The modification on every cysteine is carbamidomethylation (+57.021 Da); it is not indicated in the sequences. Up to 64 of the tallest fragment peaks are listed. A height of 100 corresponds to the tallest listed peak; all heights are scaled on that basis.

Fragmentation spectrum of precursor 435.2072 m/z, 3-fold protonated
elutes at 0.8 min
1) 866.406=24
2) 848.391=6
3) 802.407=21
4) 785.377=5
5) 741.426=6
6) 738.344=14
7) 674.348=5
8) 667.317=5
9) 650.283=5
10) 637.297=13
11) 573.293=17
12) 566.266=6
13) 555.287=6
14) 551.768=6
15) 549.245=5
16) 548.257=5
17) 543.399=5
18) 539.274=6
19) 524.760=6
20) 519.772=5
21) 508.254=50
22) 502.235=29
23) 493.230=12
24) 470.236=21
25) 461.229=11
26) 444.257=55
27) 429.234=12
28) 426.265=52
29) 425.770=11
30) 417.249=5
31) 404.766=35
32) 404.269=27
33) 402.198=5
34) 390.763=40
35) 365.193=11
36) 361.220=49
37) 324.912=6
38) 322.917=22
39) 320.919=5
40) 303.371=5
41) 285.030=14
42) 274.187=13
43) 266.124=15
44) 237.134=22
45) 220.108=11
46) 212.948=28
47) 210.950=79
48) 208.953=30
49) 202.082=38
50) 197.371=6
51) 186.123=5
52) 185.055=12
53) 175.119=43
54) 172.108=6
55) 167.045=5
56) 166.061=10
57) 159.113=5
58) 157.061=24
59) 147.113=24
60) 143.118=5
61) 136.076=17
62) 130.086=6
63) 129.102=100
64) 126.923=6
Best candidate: SNVHQTEM[+15.9949]SVR
Confidence: high, 99%
Alternatives: none in contention
PTMs: oxidation on M8
Monoisotopic mass: 1302.5986 Da
Precursor error: +0.9 ppm
Explained intensity: 40%
Bond coverage: 9 of 10
Annotated peaks:
mz,ion
444.257,y4-CH4SO
508.254,y4
361.220,y3
175.119,y1
202.082,b2
502.235,y8^2
866.406,y7
802.407,y7-CH4SO
470.236,y8-CH4SO^2
738.344,y6
274.187,y2
637.297,y5
493.230,y8-H2O^2
185.055,b2-NH3
365.193,internal-VHQ
848.391,y7-H2O
551.768,y9^2
172.108,y3-H2O^2
566.266,b5
667.317,b6
519.772,y9-CH4SO^2
650.283,b6-NH3
548.257,b5-H2O
549.245,b5-NH3
674.348,y6-CH4SO

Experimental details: The proteins were cleaved with trypsin. Fragmentation method: HCD.